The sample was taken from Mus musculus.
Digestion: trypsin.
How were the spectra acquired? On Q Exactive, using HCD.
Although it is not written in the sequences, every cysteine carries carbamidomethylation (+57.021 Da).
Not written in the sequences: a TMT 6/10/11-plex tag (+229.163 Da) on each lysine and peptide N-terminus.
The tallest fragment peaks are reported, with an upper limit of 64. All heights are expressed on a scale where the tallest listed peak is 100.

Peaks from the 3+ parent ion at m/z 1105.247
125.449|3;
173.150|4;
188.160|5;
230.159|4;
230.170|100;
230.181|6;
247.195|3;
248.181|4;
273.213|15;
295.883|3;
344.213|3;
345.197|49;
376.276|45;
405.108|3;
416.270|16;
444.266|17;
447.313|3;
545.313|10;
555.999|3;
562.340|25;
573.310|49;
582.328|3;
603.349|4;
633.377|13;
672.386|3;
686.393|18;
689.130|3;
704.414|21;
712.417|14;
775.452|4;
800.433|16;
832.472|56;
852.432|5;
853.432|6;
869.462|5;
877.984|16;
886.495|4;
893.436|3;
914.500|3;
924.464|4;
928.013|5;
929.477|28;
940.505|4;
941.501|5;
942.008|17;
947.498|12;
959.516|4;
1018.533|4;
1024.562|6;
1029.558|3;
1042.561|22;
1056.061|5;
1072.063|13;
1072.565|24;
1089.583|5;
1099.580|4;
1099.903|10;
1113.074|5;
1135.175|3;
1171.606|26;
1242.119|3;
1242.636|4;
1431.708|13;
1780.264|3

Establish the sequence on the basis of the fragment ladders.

Taking the precursor at m/z 1105.247 with its charge of 3+, we get a neutral mass of 3312.719 Da.

y fragments, read from the C-terminus, starting with one water and one proton (19.018):
y1 376.276: +357.258 = K(+229.16)
y? 562.340: +186.064 = a gap that fits W, or A + D, or E + G (order open)
y? 633.377: +71.037 = A
y? 704.414: +71.037 = A
y? 775.452: +71.038 = A
y? 832.472: +57.020 = G
y? 947.498: +115.026 = D
y? 1018.533: +71.035 = A
y? 1089.583: +71.050 = A
y? 1431.708: +342.125 = unidentified residues
From the last y ion to the intact peptide (MH+): 1882.02 = unidentified residues

b series | from N-terminus | start H+ (1.007):
b1 345.197: +344.190 = D with the terminal +229.16
b2 444.266: +99.069 = V
b3 573.310: +129.044 = E
b4 686.393: +113.083 = L/I
b5 800.433: +114.040 = N
b6 929.477: +129.044 = E
b7 1042.561: +113.084 = L/I
b8 1171.606: +129.045 = E

The complement of y 1431.708 lies 711.42 from b 1171.606: unidentified residues

What the steps support is DVELNELE[711.42 Da][342.125 Da]AADGAAA[186.064 Da]K; they leave the rest open. Read L as L or I.

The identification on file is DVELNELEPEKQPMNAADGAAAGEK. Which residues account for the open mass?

711.42 = PEK[TMT6plex]Q (calculated 711.412)
342.125 = PMN (calculated 342.136)
186.064 = GE (calculated 186.064)
Total: 3312.712 Da calculated, 3312.719 Da from the precursor.

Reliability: 0.99
Annotation:
cleaved tag	230.17
b1	345.20
y1	376.28
a2	416.27
b2	444.27
a3	545.31
y3	562.34
b3	573.31
y4	633.38
b4	686.39
y5	704.41
int(PEKQ)	712.42
y6	775.45
b5	800.43
y7	832.47
b11-NH3++	869.46
b11++	877.98
b6	929.48
b12++	942.01
y8	947.50
y9	1018.53
b7	1042.56
b14++	1056.06
y17++	1072.06
y17++ 13C	1072.57
y10	1089.58
precursor-NH3+++	1099.58
b15++	1113.07
b8	1171.61
y13	1431.71